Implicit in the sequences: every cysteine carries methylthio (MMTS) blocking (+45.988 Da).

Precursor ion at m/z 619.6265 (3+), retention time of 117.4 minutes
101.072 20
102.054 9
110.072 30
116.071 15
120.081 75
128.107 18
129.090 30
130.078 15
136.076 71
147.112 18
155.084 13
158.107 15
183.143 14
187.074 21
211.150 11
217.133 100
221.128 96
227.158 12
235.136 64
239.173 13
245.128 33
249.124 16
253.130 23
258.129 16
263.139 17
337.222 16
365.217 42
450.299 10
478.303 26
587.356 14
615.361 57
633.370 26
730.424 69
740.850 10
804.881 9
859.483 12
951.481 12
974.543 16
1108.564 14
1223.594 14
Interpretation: TFGAGEADCGLRPLFEK [highly likely]
Modifications: only the fixed ones; Elemental formula: C81H125N21O25S2; Monoisotopic mass: 1855.8597 Da; Explained intensity: 26%; From protein: Prothrombin (F2, P00735); Precursor neutral mass: 1855.858 Da; Order not shown by the fragments: T1-F2, G3-A4, G5-A7, C9-R12, P13-E16
Identified fragments: 102.054: immonium E, 120.081: immonium F, 147.112: y1+, 221.128: a2+, 249.124: b2+, 633.370: y5+, 740.850: y13++, 804.881: y15++, 1108.564: y9+, 1223.594: y10+

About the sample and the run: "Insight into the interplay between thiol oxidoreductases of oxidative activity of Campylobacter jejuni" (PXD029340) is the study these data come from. Material from Campylobacter jejuni subsp. jejuni 81116 was analysed. Recorded for this sample: strain: 81116; genome: CP000814; material: cells; extract: periplasmic proteins (osmotic shock, TCA precipitation); medium: BHI with 5% fetal bovine serum; time: 16-18 h; setting: microaerobic, 37 °C. Proteins were subjected to digestion with trypsin. Instrument for these spectra: Q Exactive.